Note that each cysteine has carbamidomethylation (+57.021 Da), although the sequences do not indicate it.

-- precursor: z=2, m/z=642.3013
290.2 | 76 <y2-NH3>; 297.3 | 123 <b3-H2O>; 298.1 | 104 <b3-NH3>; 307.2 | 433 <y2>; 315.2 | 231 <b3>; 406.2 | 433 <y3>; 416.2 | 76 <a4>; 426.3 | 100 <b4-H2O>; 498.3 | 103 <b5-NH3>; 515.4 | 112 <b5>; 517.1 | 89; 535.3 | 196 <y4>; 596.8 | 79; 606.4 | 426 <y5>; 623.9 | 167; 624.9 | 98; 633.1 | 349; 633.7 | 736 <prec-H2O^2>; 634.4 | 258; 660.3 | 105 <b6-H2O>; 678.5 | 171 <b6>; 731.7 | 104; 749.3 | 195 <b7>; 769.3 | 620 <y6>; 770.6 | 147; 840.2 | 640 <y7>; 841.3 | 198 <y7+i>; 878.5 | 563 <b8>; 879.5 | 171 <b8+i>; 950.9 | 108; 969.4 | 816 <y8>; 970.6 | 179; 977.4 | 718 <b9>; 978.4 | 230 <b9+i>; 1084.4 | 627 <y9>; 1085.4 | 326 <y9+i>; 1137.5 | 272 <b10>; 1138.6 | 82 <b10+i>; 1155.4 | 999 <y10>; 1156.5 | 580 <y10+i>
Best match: KADEAYAEVCK
Conf.: high, 99%
PTMs: only the fixed ones | Chemical formula: C54H86N14O20S | Monoisotopic mass: 1282.5864 Da | Mass error: +1.3 ppm | Matched intensity: 87% | Protein: Small ribosomal subunit protein uS2 (rpsB, A0A136WF63) | Residues: 49-59 | Measured neutral mass: 1282.588 Da | Stretches of unproven order: none

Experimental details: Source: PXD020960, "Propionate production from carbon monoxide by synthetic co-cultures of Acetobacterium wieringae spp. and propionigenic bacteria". Species listed for the study: Acetobacterium wieringae and Anaerotignum neopropionicum DSM 3847. Proteolysis was carried out with trypsin. Instrument and fragmentation method: LTQ Orbitrap, CID. MS2 resolution: low (0.5 m/z tolerance).